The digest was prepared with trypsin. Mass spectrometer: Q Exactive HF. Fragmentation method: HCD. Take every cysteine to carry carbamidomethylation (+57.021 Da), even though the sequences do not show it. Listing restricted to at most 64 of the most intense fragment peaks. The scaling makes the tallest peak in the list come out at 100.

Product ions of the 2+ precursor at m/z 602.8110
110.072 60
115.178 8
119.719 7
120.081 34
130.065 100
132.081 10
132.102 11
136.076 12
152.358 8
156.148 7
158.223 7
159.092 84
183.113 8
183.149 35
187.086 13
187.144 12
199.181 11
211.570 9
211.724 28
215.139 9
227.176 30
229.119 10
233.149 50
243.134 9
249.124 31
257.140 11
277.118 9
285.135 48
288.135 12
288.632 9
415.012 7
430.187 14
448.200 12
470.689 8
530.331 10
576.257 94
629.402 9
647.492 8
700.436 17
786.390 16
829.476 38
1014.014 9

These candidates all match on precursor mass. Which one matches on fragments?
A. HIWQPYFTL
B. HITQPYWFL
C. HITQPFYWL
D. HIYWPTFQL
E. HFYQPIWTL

HFYQPIWTL, option E. Matched ions (b and y): 2 for A, 1 for B, 1 for C, 1 for D and 7 for E.

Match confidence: 99%
Ions assigned:
110.072 → immonium H
120.081 → immonium F
132.102 → y1
136.076 → immonium Y
159.092 → immonium W
215.139 → y2-H2O
233.149 → y2
257.140 → a2
285.135 → b2
288.135 → int(WT)
288.632 → b4^2+
430.187 → b3-H2O
448.200 → b3
576.257 → b4
786.390 → b6